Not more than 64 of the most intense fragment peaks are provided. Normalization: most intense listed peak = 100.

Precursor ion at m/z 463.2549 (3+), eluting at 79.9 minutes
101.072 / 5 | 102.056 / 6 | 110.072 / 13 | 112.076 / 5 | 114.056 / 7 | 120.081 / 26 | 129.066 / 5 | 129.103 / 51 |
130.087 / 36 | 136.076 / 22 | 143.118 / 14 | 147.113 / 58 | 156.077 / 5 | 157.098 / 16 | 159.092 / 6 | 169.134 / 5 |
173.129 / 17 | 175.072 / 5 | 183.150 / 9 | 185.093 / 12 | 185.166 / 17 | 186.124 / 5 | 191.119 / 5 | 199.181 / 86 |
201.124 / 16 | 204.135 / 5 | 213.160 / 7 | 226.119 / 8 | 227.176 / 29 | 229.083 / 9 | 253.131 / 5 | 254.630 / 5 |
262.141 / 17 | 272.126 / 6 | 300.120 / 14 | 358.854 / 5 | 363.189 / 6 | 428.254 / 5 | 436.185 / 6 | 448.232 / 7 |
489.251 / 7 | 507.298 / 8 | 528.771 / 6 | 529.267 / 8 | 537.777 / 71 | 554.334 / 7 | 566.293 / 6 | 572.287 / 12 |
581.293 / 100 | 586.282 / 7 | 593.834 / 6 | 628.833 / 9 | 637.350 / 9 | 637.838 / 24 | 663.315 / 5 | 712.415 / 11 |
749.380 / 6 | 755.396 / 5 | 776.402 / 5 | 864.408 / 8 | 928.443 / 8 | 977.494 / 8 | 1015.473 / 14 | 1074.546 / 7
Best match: ILSPLDRETTDK
Certainty: 99%
Mods: none
Calculated mass: 1386.7355 Da
Precursor error: +5.3 ppm
Bonds covered: 9 of 11
Observed mass: 1386.743 Da
Residues the ladder does not order: R7-T9
Fragment matches: immonium E (102.056), y1-H2O (129.103), y1-NH3 (130.087), y1 (147.113), int SP-CO (157.098), int LS-CO (173.129), int SP (185.093), a2 (199.181), int LS (201.124), b2 (227.176), y2 (262.141), y9+++ (358.854), y3 (363.189), y8++ (489.251), y9-H2O++ (528.771), y9-NH3++ (529.267), y9++ (537.777), y10-H2O++ (572.287), y10++ (581.293), y11-H2O++ (628.833), y11++ (637.838), y6 (749.380), y7 (864.408), y8 (977.494), y9 (1074.546)

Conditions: The sample was prepared from Homo sapiens. Conditions of this sample: material: colorectal tissue, microdissected cells (FFPE); clinical group: cancer. The proteins underwent trypsin digestion. Method used for fragmentation: HCD.